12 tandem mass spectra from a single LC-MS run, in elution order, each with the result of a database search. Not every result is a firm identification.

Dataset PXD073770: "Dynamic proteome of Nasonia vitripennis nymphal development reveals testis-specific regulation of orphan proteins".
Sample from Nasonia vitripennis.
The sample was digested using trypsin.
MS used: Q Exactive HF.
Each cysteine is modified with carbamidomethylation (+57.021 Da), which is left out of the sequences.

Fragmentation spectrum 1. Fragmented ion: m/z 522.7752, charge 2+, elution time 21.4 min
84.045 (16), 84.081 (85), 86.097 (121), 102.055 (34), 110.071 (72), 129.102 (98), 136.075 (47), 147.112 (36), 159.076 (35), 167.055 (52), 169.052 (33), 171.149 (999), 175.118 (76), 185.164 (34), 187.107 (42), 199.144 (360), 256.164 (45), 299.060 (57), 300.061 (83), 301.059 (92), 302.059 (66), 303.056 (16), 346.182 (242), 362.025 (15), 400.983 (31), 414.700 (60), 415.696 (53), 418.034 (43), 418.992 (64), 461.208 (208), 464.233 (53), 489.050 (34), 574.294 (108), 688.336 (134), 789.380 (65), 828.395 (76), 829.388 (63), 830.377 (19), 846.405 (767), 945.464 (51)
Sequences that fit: {"VVGTNIDGNR": "firm"}
Monoisotopic mass: 1043.5360 Da
Peak assignments: 175.118 y1; 346.182 y3; 461.208 y4; 574.294 y5; 688.336 y6; 789.380 y7; 846.405 y8; 945.464 y9; 199.144 b2; 256.164 b3; 828.395 y8-18; 414.700 y8-18^2; 464.233 y9-18^2; 171.149 a2; 159.076 internal-GT; 86.097 immonium L/I

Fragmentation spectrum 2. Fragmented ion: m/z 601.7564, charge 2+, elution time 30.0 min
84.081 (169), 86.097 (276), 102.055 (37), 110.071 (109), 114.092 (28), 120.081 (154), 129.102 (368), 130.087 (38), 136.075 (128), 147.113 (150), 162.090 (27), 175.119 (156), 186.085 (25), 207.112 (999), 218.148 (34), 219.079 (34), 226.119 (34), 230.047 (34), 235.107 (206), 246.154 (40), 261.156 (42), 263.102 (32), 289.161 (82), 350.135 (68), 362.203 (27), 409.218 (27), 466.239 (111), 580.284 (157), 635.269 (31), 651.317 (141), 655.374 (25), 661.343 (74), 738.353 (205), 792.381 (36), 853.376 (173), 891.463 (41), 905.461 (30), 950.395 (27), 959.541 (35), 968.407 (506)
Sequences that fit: {"SFDDSANGYAR": "firm"}
Monoisotopic mass: 1201.5000 Da
Peak assignments: 175.119 y1; 246.154 y2; 409.218 y3; 466.239 y4; 580.284 y5; 651.317 y6; 738.353 y7; 853.376 y8; 968.407 y9; 235.107 b2; 350.135 b3; 950.395 y9-18; 207.112 a2; 186.085 internal-AN; 263.102 internal-FD; 120.081 immonium F; 136.075 immonium Y

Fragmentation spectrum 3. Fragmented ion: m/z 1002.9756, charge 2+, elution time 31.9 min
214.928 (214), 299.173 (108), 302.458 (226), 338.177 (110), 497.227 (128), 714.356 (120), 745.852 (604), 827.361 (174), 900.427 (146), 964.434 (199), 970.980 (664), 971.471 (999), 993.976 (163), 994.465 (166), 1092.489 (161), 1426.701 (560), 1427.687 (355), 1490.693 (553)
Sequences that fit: {"LGQSEPTSLQHNM(+15.99)EVYR": "good"}
Monoisotopic mass: 2003.9371 Da
Peak assignments: 338.177 y2; 827.361 y6; 964.434 y7; 1092.489 y8; 1490.693 y12; 745.852 y12^2; 299.173 b3; 900.427 y7-64; 1426.701 y12-64; 497.227 b5-18; 993.976 parent-18^2; 994.465 parent-17^2

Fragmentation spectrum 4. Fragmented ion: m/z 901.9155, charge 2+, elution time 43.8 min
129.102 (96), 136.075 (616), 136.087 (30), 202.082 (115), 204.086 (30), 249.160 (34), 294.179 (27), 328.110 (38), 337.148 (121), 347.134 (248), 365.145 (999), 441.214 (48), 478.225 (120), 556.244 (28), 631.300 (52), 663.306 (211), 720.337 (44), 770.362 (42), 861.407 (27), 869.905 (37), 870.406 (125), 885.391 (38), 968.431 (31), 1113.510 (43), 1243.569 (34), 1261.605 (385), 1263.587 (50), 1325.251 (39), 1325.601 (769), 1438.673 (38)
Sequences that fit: {"NSYIPDDKSQVDM(+15.99)FK": "firm"}
Monoisotopic mass: 1801.8193 Da
Peak assignments: 294.179 y2; 441.214 y3; 556.244 y4; 870.406 y7; 1113.510 y9; 1325.601 y11; 663.306 y11^2; 1438.673 y12; 202.082 b2; 365.145 b3; 478.225 b4; 129.102 y1-18; 1261.605 y11-64; 631.300 y11-64^2; 347.134 b3-18; 337.148 a3; 328.110 internal-PDD; 136.075 immonium Y

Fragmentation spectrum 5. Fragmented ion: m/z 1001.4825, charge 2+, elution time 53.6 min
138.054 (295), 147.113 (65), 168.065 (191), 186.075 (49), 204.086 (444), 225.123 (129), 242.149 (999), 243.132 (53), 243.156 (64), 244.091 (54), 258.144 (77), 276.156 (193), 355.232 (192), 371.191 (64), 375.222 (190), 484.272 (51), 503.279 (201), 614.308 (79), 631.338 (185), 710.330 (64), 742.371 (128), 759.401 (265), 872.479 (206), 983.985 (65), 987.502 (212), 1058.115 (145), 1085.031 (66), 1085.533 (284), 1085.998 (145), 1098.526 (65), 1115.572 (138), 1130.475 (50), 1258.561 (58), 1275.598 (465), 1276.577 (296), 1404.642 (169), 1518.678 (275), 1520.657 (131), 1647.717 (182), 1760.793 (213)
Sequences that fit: {"IQLENECQDLQQQVEK": "firm"}
Monoisotopic mass: 2000.9473 Da
Peak assignments: 147.113 y1; 276.156 y2; 375.222 y3; 503.279 y4; 631.338 y5; 759.401 y6; 872.479 y7; 987.502 y8; 1115.572 y9; 1275.598 y10; 1404.642 y11; 1518.678 y12; 1647.717 y13; 1760.793 y14; 242.149 b2; 355.232 b3; 484.272 b4; 1130.475 b9; 258.144 y2-18; 614.308 y5-17; 742.371 y6-17; 1098.526 y9-17; 1258.561 y10-17; 225.123 b2-17; 710.330 b6-17; 243.132 internal-LE; 244.091 internal-EN; 371.191 internal-QLE

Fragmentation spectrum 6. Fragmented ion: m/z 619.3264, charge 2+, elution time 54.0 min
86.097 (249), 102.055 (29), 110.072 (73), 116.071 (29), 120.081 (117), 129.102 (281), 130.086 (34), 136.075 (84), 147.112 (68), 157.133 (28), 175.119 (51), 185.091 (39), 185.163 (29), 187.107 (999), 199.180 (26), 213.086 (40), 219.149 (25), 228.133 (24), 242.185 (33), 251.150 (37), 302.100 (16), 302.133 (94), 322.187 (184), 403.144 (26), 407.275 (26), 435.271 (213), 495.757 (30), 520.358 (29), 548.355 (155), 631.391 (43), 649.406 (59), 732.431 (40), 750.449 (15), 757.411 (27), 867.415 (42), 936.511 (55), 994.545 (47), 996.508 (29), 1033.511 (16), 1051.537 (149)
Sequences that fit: {"ALHLLTTGEDPA": "firm"}
Monoisotopic mass: 1236.6350 Da
Peak assignments: 187.107 y2; 302.133 y3; 322.187 b3; 435.271 b4; 548.355 b5; 649.406 b6; 750.449 b7; 936.511 b9; 1051.537 b10; 631.391 b6-18; 732.431 b7-18; 157.133 a2; 407.275 a4; 520.358 a5; 185.091 internal-DP-28; 213.086 internal-DP; 251.150 internal-LH; 302.100 internal-GED; 403.144 internal-TGED; 86.097 immonium L/I; 102.055 immonium E; 110.072 immonium H

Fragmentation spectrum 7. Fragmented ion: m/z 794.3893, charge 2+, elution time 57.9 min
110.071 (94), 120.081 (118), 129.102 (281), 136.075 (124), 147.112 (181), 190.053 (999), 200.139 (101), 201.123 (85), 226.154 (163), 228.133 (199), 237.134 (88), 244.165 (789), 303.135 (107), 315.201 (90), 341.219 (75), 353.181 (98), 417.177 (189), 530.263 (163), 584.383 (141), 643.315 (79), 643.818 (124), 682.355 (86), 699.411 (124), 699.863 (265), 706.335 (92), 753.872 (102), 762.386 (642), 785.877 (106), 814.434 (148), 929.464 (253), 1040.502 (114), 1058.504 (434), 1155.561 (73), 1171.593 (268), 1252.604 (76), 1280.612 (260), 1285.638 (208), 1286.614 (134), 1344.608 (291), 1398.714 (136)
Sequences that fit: {"(+42.01)-M(+15.99)LNLEDDDRIAPK": "firm"}
Monoisotopic mass: 1586.7610 Da
Peak assignments: 147.112 y1; 244.165 y2; 315.201 y3; 584.383 y5; 699.411 y6; 814.434 y7; 929.464 y8; 1058.504 y9; 1171.593 y10; 1285.638 y11; 643.315 y11^2; 1398.714 y12; 699.863 y12^2; 190.053 b1; 303.135 b2; 417.177 b3; 530.263 b4; 1344.608 b11; 129.102 y1-18; 226.154 y2-18; 1040.502 y9-18; 353.181 b3-64; 1280.612 b11-64; 762.386 parent-64^2; 785.877 parent-17^2; 200.139 internal-LN-28; 228.133 internal-LN; 341.219 internal-LNL; 643.818 y11^2 13C

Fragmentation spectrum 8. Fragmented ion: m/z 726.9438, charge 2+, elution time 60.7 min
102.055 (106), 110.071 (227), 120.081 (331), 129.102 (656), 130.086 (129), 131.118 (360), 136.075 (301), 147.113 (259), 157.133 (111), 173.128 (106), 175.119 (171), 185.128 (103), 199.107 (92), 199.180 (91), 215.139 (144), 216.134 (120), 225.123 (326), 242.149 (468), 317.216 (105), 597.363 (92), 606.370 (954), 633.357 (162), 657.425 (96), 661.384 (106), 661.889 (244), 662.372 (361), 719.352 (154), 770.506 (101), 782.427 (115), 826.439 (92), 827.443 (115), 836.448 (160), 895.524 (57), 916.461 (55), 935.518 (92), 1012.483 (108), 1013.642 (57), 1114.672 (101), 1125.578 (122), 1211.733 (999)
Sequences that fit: {"IQPTDKINILGLK": "firm"}
Monoisotopic mass: 1451.8712 Da
Peak assignments: 147.113 y1; 317.216 y3; 657.425 y6; 770.506 y7; 1013.642 y9; 1114.672 y10; 1211.733 y11; 606.370 y11^2; 242.149 b2; 129.102 y1-18; 130.086 y1-17; 597.363 y11-18^2; 661.384 y12-18^2; 661.889 y12-17^2; 225.123 b2-17; 199.107 internal-PT

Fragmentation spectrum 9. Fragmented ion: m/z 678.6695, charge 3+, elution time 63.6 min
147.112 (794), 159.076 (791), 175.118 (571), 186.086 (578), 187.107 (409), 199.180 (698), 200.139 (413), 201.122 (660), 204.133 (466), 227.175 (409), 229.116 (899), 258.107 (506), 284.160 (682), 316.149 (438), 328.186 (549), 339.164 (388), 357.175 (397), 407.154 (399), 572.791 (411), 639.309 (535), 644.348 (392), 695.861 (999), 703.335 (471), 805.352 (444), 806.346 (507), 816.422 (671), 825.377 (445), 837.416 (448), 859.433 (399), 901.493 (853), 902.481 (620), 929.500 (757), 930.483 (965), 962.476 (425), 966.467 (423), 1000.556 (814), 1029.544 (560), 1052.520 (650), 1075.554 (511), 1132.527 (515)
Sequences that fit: {"ASEENILCTSHLAANYLK": "tentative"}
Peak assignments: 147.112 y1; 639.309 y11^2; 695.861 y12^2; 159.076 b2

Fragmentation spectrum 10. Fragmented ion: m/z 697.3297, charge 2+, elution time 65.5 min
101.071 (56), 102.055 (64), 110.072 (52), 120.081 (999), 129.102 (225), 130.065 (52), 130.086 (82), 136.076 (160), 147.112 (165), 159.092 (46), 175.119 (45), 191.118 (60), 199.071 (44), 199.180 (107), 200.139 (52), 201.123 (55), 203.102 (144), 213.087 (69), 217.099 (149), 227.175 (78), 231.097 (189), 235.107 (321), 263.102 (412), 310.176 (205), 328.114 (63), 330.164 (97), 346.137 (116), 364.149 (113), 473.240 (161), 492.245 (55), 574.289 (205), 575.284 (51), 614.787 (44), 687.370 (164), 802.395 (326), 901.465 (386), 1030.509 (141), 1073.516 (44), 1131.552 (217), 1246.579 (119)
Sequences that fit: {"FDTEVDLTYYK": "firm"}
Monoisotopic mass: 1392.6449 Da
Peak assignments: 147.112 y1; 310.176 y2; 473.240 y3; 574.289 y4; 687.370 y5; 802.395 y6; 901.465 y7; 1030.509 y8; 1131.552 y9; 1246.579 y10; 263.102 b2; 364.149 b3; 129.102 y1-18; 130.086 y1-17; 614.787 y10-18^2; 346.137 b3-18; 235.107 a2; 203.102 internal-TE-28; 213.087 internal-TE-18; 231.097 internal-TE; 330.164 internal-TEV; 102.055 immonium E; 120.081 immonium F; 136.076 immonium Y

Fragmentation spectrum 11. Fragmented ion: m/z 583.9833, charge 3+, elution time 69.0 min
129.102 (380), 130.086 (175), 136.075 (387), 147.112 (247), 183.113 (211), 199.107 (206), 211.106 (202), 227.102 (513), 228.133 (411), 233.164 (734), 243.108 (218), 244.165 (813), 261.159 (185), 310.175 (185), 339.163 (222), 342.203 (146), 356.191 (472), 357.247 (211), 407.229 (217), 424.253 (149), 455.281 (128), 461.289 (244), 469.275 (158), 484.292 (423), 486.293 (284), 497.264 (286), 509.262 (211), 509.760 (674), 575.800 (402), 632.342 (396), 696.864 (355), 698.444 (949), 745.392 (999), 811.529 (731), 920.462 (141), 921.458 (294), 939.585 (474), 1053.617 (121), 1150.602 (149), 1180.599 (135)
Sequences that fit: {"LFPEIPRPFNTQYK": "good"}
Monoisotopic mass: 1748.9250 Da
Peak assignments: 147.112 y1; 310.175 y2; 1150.602 y9; 575.800 y9^2; 632.342 y10^2; 696.864 y11^2; 745.392 y12^2; 497.264 y12^3; 261.159 b2; 129.102 y1-18; 130.086 y1-17; 211.106 y3-17^2; 233.164 a2; 136.075 immonium Y
Probably co-isolated: LNQLLVELPK, 2+, precursor 583.86. Ions: 228.133 b2; 244.165 y2; 356.191 b3; 357.247 y3; 469.275 b4; 486.293 y4; 698.444 y6; 811.529 y7; 939.585 y8

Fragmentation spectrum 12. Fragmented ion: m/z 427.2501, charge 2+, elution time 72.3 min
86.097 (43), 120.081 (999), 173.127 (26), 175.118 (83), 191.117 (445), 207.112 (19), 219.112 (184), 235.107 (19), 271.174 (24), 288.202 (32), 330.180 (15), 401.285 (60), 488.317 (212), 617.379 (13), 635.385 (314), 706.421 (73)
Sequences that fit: {"FAFSLIR": "firm"}
Monoisotopic mass: 852.4858 Da
Peak assignments: 175.118 y1; 288.202 y2; 401.285 y3; 488.317 y4; 635.385 y5; 706.421 y6; 219.112 b2; 271.174 y2-17; 617.379 y5-18; 191.117 a2; 207.112 internal-FS-28; 235.107 internal-FS; 86.097 immonium L/I; 120.081 immonium F